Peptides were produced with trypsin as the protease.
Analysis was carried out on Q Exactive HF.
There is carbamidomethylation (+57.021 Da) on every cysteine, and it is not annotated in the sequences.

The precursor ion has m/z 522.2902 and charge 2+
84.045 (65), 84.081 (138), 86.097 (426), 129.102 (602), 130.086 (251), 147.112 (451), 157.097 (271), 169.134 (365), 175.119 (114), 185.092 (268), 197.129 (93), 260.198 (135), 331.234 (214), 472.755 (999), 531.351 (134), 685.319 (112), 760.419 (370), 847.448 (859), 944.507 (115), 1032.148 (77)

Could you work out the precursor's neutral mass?
1042.566 Da [(m/z − 1.00728) × 2].

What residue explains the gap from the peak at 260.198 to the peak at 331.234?
Subtraction gives 71.036, which matches the residue mass of alanine (A) (71.037).

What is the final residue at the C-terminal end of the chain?
That is lysine (K).

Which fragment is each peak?
immonium K-NH3 84.081; immonium L/I 86.097; y1-H2O 129.102; y1-NH3 130.086; y1 147.112; int(PS-CO) 157.097; a2 169.134; int(PS) 185.092; b2 197.129; y2 260.198; y3 331.234; y9^2+ 472.755; y5 531.351; y7 760.419; y8 847.448; y9 944.507

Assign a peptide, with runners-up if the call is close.
1. VPSNDTVAIK (98%)

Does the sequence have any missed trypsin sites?
It has none.

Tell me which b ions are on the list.
b2.